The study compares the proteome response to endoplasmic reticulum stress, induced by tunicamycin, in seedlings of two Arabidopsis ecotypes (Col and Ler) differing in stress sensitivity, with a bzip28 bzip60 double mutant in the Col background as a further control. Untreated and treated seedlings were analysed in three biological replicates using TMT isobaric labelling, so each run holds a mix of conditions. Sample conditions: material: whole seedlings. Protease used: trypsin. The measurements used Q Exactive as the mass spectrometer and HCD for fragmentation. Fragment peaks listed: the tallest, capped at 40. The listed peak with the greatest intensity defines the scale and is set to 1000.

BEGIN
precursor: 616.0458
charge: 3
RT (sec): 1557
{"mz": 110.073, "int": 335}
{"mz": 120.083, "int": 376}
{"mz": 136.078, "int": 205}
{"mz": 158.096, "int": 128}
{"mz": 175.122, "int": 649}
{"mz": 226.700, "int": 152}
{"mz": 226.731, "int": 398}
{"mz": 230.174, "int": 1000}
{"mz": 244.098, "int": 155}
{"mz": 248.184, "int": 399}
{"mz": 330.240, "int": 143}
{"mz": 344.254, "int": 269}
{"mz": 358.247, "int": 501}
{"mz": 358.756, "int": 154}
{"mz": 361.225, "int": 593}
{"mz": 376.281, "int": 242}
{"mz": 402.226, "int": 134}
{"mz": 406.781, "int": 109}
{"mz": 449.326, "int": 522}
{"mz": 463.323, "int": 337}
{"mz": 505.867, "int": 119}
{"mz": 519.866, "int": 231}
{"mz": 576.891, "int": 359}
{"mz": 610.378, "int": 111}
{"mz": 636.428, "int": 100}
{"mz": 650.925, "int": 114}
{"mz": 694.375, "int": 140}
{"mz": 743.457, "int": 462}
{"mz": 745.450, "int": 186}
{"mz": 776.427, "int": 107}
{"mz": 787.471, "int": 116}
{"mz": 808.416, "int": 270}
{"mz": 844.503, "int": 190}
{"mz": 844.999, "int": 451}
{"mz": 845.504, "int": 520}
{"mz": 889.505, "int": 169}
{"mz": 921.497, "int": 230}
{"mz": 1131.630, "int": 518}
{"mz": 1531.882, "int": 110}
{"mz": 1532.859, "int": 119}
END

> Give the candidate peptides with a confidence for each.
[+229.1629]-QK[+229.1629]PIINFADSVR [99%]

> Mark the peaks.
imm(F) 120.08, y1-17 158.10, y1 175.12, intact tag 230.17, a1 330.24, b2^2 358.25, y3 361.23, b3^2 406.78, b4^2 463.32, b5^2 519.87, b6^2 576.89, precursor-17^3 610.38, b9^2 743.46, y7 808.42, y8 921.50, y10 1131.63